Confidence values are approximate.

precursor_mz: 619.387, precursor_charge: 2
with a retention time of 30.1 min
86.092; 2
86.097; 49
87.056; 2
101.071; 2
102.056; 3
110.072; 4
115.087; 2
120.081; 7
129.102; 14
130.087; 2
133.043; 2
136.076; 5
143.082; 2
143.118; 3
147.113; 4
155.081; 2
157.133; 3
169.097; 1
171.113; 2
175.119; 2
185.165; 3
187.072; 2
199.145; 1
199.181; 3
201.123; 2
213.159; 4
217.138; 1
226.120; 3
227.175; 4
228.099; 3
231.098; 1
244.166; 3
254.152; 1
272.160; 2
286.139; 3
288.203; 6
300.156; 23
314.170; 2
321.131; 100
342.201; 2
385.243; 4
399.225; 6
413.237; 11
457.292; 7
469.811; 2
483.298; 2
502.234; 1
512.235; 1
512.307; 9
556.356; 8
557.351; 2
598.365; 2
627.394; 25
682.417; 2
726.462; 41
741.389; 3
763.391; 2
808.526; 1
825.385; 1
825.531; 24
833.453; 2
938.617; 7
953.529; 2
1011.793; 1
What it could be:
- ADILVVAVGRPK - secure, 99%
Modified residues: none
Formula: C56H100N16O15
Source protein: Bifunctional protein FolD (folD, B0MJ49)
Interpreted peaks: [(86.10, "L/I immonium"), (726.46, "y7+"), (627.39, "y6+"), (825.53, "y8+"), (300.16, "b3+"), (129.10, "y1-H2O+"), (413.24, "b4+"), (512.31, "b5+"), (556.36, "y5+"), (938.62, "y9+"), (457.29, "y4+"), (213.16, "LV internal"), (147.11, "y1+"), (385.24, "a4+"), (227.18, "IL internal"), (244.17, "y2+"), (143.12, "VA-CO internal"), (185.17, "LV-CO internal"), (199.18, "IL-CO internal"), (272.16, "a3+"), (469.81, "y9++"), (130.09, "y1-NH3+"), (187.07, "b2+"), (682.42, "b7+"), (342.20, "DIL internal"), (171.11, "VA internal"), (199.15, "VV internal")]

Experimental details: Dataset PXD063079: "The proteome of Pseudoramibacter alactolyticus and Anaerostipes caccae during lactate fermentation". The study covers Anaerostipes caccae and Pseudoramibacter alactolyticus. Sample details: material: cells; time: mid-exponential phase. Protease for the digest: trypsin. Spectra from Q Exactive, fragmentation method HCD.